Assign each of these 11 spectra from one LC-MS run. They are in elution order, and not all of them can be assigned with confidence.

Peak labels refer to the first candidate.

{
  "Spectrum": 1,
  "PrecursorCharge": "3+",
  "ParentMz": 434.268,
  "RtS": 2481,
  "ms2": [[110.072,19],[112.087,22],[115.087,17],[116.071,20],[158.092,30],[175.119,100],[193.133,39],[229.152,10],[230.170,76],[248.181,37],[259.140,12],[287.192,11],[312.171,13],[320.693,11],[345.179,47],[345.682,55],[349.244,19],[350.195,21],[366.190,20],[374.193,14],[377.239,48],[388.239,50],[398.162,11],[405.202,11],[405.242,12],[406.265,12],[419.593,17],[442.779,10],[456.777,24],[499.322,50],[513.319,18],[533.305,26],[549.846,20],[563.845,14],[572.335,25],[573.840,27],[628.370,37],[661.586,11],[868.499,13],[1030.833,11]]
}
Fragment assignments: no assignments
Proposed sequence: unknown

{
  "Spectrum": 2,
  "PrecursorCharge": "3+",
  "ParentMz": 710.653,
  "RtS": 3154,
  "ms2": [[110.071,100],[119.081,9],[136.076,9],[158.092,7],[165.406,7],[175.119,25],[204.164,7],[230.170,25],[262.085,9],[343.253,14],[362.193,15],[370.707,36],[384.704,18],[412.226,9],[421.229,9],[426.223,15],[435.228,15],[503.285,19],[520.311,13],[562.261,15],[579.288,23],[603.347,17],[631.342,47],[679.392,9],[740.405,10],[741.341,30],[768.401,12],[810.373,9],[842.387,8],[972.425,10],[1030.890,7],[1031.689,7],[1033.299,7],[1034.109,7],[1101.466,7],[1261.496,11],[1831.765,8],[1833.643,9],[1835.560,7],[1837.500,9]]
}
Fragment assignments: no assignments
Proposed sequence: unassigned

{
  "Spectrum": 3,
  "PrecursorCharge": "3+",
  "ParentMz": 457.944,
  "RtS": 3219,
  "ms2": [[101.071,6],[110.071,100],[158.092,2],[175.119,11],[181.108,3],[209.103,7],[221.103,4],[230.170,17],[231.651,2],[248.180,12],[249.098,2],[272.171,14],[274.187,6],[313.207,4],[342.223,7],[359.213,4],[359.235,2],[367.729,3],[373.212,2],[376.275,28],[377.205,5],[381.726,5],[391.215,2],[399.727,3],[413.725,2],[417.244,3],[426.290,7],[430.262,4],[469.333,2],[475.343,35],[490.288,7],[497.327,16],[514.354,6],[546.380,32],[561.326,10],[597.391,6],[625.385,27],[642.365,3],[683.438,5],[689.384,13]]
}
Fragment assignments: {"Q immonium": 101.071, "H immonium": 110.071, "internal HA-CO": 181.108, "internal HA": 209.103, "intact tag": 230.170, "y4(2+)": 342.223, "y1": 376.275, "b1": 377.205, "b5(2+)": 413.725, "b2-CH4SO": 426.290, "y2": 475.343, "b2": 490.288, "b3-CH4SO": 497.327, "y3": 546.380, "b3": 561.326, "b4-CH4SO": 625.385, "y4": 683.438, "b4": 689.384}
Proposed sequence: (tmt)-M(ox)LAQHAVK(tmt), 0.99

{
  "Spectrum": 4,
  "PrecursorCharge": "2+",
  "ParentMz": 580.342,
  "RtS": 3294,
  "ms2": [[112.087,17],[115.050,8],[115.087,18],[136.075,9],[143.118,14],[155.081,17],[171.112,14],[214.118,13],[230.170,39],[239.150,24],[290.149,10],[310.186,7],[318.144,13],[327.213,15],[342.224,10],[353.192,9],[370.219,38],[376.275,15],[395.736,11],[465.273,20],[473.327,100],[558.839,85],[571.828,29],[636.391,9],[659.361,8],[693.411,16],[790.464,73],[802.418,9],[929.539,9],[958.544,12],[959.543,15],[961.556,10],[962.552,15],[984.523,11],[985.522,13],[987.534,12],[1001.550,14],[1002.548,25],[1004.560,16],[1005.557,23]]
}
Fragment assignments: no assignments
Proposed sequence: unassigned

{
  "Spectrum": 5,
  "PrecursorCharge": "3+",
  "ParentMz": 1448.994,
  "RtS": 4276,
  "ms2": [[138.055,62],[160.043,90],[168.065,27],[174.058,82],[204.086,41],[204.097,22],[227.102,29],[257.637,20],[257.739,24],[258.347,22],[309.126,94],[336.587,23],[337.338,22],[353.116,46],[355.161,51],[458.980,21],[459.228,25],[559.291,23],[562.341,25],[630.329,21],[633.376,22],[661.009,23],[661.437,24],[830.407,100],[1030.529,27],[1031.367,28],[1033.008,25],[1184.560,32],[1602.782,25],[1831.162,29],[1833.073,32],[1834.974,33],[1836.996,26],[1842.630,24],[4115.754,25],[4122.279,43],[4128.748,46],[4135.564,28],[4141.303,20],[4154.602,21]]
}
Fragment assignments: no assignments
Proposed sequence: no peptide assigned

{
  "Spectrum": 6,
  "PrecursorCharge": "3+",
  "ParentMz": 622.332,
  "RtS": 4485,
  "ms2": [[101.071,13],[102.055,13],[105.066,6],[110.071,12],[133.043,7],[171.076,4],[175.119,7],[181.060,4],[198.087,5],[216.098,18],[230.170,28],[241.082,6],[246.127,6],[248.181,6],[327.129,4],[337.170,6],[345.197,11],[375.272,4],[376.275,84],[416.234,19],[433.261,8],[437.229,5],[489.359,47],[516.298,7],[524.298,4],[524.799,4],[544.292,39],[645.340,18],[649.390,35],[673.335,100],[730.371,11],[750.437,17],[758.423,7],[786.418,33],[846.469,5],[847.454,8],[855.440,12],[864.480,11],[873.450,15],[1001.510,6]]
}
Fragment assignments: {"Q immonium": 101.071, "E immonium": 102.055, "C(cam) immonium": 133.043, "internal SQ-H2O": 198.087, "internal SQ": 216.098, "intact tag": 230.170, "b1": 345.197, "y1": 376.275, "b2": 416.234, "y2": 489.359, "a3": 516.298, "b3": 544.292, "a4": 645.340, "y3": 649.390, "b4": 673.335, "y4": 750.437, "a5": 758.423, "b5": 786.418, "y5-H2O": 846.469, "y5-NH3": 847.454, "b6-H2O": 855.440, "y5": 864.480, "b6": 873.450, "b7": 1001.510}
Proposed sequence: (tmt)-DAQELSQNTC(cam)IK(tmt), 0.99

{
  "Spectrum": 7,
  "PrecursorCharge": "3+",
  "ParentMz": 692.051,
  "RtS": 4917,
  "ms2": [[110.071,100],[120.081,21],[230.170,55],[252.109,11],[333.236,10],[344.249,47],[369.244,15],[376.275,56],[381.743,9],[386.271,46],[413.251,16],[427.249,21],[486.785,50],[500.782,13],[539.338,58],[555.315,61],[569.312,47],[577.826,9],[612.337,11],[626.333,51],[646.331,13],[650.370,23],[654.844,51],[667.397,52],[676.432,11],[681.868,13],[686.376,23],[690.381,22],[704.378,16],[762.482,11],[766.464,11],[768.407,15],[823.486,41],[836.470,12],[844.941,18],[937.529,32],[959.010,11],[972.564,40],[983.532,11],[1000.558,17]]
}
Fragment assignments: {"H immonium": 110.071, "F immonium": 120.081, "intact tag": 230.170, "internal HN": 252.109, "y1": 376.275, "b1": 386.271, "b5(2+)": 427.249, "b6(2+)": 500.782, "y2": 539.338, "b7(2+)": 569.312, "b8(2+)": 626.333, "b9-NH3(2+)": 646.331, "y3-NH3": 650.370, "b9(2+)": 654.844, "y3": 667.397, "b4-NH3": 676.432, "p-NH3(3+)": 686.376, "b10(2+)": 704.378, "y4": 766.464, "b11(2+)": 768.407, "y5": 823.486, "b5-NH3": 836.470, "y12(2+)": 844.941, "y6": 937.529, "a6": 972.564, "b6-NH3": 983.532, "b6": 1000.558}
Proposed sequence: (tmt)-RPPLC(cam)FHNGVQYK(tmt), 0.99

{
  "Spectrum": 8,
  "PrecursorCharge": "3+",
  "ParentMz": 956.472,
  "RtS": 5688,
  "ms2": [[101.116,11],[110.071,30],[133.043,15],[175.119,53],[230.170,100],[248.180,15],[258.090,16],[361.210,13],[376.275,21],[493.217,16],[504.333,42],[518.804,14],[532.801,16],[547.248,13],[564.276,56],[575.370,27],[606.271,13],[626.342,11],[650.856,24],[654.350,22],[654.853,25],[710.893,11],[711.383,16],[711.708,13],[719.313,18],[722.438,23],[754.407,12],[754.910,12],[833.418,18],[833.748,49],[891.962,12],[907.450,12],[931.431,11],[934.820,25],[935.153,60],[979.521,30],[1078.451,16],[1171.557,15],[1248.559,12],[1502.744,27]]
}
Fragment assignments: no assignments
Proposed sequence: unknown

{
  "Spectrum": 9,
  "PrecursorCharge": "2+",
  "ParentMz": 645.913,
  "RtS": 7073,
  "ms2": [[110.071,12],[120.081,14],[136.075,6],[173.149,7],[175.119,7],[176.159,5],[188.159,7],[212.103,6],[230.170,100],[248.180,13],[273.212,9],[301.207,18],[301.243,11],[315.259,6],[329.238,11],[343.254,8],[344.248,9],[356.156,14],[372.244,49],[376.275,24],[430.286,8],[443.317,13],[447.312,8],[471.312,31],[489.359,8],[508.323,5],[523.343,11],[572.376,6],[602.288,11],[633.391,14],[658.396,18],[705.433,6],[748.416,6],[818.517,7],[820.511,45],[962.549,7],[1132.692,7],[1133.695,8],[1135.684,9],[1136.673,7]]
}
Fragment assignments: {"F immonium": 120.081, "intact tag": 230.170, "a1": 315.259, "b1": 343.254, "y1": 376.275, "a2": 443.317, "b2": 471.312, "y2": 523.343, "y5": 820.511}
Proposed sequence: (tmt)-LQPSIFK(tmt), 0.35; else another sequence or form, 0.65

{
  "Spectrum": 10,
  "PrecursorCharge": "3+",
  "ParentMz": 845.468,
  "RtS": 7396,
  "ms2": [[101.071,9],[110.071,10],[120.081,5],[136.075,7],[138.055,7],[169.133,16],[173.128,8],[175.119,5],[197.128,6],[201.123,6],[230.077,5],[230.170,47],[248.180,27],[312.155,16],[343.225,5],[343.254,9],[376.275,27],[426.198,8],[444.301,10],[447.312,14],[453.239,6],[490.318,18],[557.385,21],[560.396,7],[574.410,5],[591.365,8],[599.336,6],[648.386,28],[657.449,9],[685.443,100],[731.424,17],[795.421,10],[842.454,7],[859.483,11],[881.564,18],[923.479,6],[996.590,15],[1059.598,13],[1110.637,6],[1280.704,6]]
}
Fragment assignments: {"Q immonium": 101.071, "internal PV-CO": 169.133, "internal IS-CO": 173.128, "internal PV": 197.128, "internal IS": 201.123, "internal DN": 230.077, "intact tag": 230.170, "internal PVD": 312.155, "b1": 343.254, "y1": 376.275, "internal PVDN": 426.198, "b2": 444.301, "y6-H2O(2+)": 453.239, "y2": 490.318, "b3": 557.385, "y3": 591.365, "y4": 648.386, "a4": 657.449, "b4": 685.443, "y5-CH4SO": 731.424, "y5": 795.421, "y6-CH4SO": 859.483, "b6": 881.564, "y6": 923.479, "b7": 996.590, "y8-CH4SO": 1059.598, "b8": 1110.637, "b10-H2O": 1280.704}
Proposed sequence: (tmt)-LTLQPVDNSTISLQM(ox)GTNK(tmt), 0.99

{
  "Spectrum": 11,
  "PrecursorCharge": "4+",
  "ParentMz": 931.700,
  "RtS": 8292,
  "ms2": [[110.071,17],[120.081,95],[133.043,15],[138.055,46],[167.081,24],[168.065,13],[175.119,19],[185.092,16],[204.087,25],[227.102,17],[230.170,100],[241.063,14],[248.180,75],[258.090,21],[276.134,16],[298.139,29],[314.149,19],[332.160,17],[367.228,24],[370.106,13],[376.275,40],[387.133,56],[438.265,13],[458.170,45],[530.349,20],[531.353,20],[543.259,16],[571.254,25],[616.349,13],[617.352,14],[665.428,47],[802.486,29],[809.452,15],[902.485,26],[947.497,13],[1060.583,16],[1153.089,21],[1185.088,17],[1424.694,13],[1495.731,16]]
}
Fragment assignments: no assignments
Proposed sequence: unassigned

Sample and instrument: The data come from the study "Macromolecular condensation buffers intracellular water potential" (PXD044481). Sample origin: Mus musculus. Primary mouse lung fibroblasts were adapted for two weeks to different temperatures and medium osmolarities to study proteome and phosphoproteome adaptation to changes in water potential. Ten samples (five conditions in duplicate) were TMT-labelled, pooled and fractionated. Conditions of this sample: material: primary lung fibroblasts; tmt channels: control, hypoosmotic, hyperosmotic, low temperature, high temperature (duplicates) mixed in one run. Proteins were proteolysed with trypsin. Acquisition details: instrument Q Exactive, fragmentation HCD.